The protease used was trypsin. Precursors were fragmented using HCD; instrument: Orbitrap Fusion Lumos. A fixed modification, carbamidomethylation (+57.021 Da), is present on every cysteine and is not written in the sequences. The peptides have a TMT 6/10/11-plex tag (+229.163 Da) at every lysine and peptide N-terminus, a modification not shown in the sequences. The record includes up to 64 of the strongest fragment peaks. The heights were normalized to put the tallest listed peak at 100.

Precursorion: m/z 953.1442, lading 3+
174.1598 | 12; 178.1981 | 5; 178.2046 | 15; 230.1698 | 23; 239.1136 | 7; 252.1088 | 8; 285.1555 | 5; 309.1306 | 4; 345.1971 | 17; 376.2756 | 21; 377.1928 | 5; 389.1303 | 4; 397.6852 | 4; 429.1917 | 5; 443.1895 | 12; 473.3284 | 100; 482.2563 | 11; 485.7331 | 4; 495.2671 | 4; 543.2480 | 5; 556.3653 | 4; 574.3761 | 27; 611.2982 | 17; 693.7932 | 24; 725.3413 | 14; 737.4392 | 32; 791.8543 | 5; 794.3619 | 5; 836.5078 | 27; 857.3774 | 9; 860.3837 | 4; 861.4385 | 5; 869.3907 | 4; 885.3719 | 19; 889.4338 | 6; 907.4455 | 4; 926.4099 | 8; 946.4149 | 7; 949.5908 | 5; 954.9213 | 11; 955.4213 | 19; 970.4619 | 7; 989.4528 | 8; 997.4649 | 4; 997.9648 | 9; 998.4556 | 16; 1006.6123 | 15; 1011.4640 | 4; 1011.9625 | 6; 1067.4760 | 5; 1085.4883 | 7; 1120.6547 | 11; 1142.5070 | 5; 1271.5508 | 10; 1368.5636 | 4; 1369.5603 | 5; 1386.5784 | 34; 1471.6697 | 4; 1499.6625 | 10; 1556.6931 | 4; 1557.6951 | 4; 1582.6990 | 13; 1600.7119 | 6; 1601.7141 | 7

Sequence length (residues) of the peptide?
21 amino acid residues.

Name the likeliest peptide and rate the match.
DHENCISGEDITHNGIVYTPK, 99%

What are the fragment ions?
| m/z | ion |
|---|---|
| 473.3284 | y2 |
| 1386.5784 | b10 |
| 737.4392 | y4 |
| 836.5078 | y5 |
| 574.3761 | y3 |
| 693.7932 | b10^2 |
| 230.1698 | intact tag |
| 376.2756 | y1 |
| 955.4213 | b15^2 isotope |
| 885.3719 | b5 |
| 345.1971 | b1 |
| 611.2982 | b3 |
| 998.4556 | b6 |
| 1006.6123 | y7 |
| 725.3413 | b4 |
| 1582.6990 | b12-H2O |
| 443.1895 | b5^2 |
| 1120.6547 | y8 |
| 482.2563 | b2 |
| 954.9213 | b15^2 |
| 1271.5508 | b9 |
| 1499.6625 | b11 |
| 857.3774 | a5 |
| 926.4099 | b14^2 |
| 252.1088 | HN internal |
| 239.1136 | TH internal |
| 1085.4883 | b7 |
| 946.4149 | b15-NH3^2 |
| 970.4619 | a6 |
| 1601.7141 | b12 isotope |
| 1011.9625 | b16^2 isotope |
| 1600.7119 | b12 |
| 949.5908 | y6 |
| 1067.4760 | b7-H2O |
| 1142.5070 | b8 |
| 791.8543 | b12-H2O^2 |
| 285.1555 | NGI internal |
| 543.2480 | b7^2 |
| 1369.5603 | b10-NH3 |
| 556.3653 | y3-H2O |
| 309.1306 | HNG internal |
| 1471.6697 | a11 |
| 860.3837 | b13-H2O^2 |
| 1368.5636 | b10-H2O |
| 389.1303 | SGED internal |
| 1011.4640 | b16^2 |
| 869.3907 | b13^2 |

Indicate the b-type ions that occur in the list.
b1, b2, b3, b4, b5, b6, b7, b8, b9, b10, b11, b12, b13, b14, b15 and b16.

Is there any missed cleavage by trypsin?
None present.

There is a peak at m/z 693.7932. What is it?
m/z 693.7932, ion b10^2, the first 10 residues (DHENCISGED), charge 2+.

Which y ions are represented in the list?
y1, y2, y3, y4, y5, y6, y7 and y8.